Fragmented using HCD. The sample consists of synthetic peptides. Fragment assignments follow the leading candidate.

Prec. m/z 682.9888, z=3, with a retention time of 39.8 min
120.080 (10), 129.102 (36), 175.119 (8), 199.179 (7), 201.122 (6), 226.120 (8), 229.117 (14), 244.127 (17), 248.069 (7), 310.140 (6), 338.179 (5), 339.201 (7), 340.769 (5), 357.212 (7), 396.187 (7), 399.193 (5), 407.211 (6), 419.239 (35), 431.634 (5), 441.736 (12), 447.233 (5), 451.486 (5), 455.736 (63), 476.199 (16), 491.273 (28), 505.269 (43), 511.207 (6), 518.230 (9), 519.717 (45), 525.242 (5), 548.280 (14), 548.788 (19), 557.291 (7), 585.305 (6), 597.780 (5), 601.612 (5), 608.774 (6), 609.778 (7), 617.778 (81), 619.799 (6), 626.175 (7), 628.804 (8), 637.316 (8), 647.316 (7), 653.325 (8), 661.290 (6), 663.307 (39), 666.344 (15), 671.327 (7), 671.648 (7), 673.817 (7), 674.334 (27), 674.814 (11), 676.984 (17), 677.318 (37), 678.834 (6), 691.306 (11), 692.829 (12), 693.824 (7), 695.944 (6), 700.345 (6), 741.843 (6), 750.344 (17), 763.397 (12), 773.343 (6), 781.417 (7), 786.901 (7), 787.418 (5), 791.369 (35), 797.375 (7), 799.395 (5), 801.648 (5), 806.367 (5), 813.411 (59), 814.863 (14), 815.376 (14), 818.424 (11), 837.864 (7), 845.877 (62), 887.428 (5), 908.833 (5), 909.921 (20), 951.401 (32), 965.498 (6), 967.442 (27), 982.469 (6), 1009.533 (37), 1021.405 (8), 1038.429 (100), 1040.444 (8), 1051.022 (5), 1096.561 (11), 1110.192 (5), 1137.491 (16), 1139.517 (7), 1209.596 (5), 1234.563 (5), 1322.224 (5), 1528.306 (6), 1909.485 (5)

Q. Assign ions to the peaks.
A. immonium F at 120.08, y1 at 175.12, a2 at 201.12, b2 at 229.12, DK internal at 244.13, SC[Carbamidomethyl] internal at 248.07, PPD internal at 310.14, b3-H2O at 339.20, b3 at 357.21, y6²⁺ at 396.19, b7²⁺ at 407.21, y3 at 419.24, b8²⁺ at 455.74, y7²⁺ at 476.20, b9²⁺ at 505.27, y8-NH3²⁺ at 511.21, y8²⁺ at 519.72, y4 at 548.28, b10²⁺ at 548.79, y10-H2O²⁺ at 608.77, y10²⁺ at 617.78, b11-H2O²⁺ at 619.80, b11²⁺ at 628.80, PPDFPV internal at 653.33, y5 at 663.31, b6 at 666.34, prec-H2O³⁺ at 676.98, prec-NH3³⁺ at 677.32, y11²⁺ at 691.31, b12²⁺ at 692.83, b13²⁺ at 750.34, y6 at 791.37, b7 at 813.41, b14²⁺ at 814.86, y14²⁺ at 845.88, y15²⁺ at 909.92, y7 at 951.40, y16²⁺ at 967.44, b9 at 1009.53, y8-NH3 at 1021.41, y8 at 1038.43, b10 at 1096.56, y9 at 1137.49

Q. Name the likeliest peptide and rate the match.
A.
  IDKPPDFPVSC[Carbamidomethyl]QDEPFR, probability 0.99

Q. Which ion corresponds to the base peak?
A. Ion y8 is the peak at m/z 1038.429: the last 8 residues (SCQDEPFR), charge 1+.

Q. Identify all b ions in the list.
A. b2, b3, b6, b7, b8, b9, b10, b11, b12, b13 and b14.